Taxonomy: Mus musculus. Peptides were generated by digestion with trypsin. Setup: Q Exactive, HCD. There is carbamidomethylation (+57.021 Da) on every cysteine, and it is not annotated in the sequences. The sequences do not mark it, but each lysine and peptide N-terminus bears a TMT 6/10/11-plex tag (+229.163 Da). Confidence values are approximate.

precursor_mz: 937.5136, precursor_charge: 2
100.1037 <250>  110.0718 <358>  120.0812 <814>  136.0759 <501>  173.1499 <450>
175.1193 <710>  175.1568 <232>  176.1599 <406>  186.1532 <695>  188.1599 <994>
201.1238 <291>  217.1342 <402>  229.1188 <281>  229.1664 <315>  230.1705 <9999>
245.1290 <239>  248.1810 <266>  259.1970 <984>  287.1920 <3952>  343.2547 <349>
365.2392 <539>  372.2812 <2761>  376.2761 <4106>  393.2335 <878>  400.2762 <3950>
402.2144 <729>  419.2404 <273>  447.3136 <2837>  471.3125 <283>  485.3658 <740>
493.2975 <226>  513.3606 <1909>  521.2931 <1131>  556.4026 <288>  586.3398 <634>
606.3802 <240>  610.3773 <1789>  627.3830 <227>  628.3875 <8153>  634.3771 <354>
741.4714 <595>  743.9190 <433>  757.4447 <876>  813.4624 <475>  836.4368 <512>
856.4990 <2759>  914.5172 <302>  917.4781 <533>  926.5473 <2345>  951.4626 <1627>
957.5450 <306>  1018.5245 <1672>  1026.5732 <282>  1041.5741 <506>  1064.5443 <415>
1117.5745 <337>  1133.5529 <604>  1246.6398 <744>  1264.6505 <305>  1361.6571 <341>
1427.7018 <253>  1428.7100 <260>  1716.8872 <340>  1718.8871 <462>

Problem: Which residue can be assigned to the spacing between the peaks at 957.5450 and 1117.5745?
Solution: The separation is 160.0295, consistent with cysteine (C) with carbamidomethylation at residue mass 160.0306.

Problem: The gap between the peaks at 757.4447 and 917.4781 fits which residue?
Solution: The difference is 160.0334, which corresponds to cysteine (C) with carbamidomethylation, residue mass 160.0306.

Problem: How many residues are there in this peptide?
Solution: Number of residues: 12.

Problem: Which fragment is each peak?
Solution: 230.1705 -> whole tag, 628.3875 -> b4, 376.2761 -> y1, 287.1920 -> b1, 400.2762 -> b2, 447.3136 -> y2, 372.2812 -> a2, 856.4990 -> b6, 513.3606 -> b3, 610.3773 -> y3, 1018.5245 -> y6, 259.1970 -> a1, 757.4447 -> y4, 120.0812 -> imm(F), 1246.6398 -> y8, 485.3658 -> a3, 1133.5529 -> y7, 741.4714 -> b5, 917.4781 -> y5, 136.0759 -> imm(Y), 1361.6571 -> y9, 1117.5745 -> b8, 957.5450 -> b7, 1264.6505 -> b9, 201.1238 -> int LD-CO, 229.1188 -> int LD, 1428.7100 -> b10 M+1, 1427.7018 -> b10

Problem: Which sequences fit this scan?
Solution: GLLDIDTCFYAK - 0.99

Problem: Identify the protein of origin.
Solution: Polyunsaturated fatty acid lipoxygenase ALOX15 (Alox15, P39654), residues 452 to 463.

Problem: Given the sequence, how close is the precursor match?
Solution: The mass error is +3.5 ppm, as the calculated m/z is 937.5103.